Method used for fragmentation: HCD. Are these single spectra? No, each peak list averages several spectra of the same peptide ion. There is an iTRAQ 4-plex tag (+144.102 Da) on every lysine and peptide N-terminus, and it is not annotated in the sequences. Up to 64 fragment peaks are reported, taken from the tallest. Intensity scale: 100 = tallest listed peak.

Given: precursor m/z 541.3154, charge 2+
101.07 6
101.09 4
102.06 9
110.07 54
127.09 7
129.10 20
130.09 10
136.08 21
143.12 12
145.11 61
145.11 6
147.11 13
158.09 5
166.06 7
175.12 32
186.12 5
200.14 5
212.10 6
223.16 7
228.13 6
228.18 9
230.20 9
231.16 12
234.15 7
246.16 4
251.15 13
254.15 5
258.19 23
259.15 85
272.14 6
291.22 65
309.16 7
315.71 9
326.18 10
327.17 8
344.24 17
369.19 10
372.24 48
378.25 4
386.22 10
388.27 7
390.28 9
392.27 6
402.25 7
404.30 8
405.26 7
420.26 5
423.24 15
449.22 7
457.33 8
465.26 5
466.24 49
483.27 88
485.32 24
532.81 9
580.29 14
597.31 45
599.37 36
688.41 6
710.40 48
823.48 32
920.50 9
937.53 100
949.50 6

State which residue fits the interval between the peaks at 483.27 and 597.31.
The residue matching the gap of 114.04 is asparagine (N), residue mass 114.04.

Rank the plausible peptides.
- NILNPPNR [confident]

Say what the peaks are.
ion	m/z
whole tag	145.11
y1-NH3	158.09
y1	175.12
LN-CO internal	200.14
NP internal	212.10
LN internal	228.13
a1	231.16
b1	259.15
y2-NH3	272.14
NPP internal	309.16
a2	344.24
y3-NH3	369.19
b2	372.24
y3	386.22
a3	457.33
y4-H2O	465.26
y4-NH3	466.24
y4	483.27
b3	485.32
precursor-NH3²⁺	532.81
y5-NH3	580.29
y5	597.31
b4	599.37
y6	710.40
y7	823.48

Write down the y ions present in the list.
y1, y3, y4, y5, y6 and y7.

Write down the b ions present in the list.
b1, b2, b3 and b4.

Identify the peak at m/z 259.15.
m/z 259.15, ion b1, the first residue (N), charge 1+.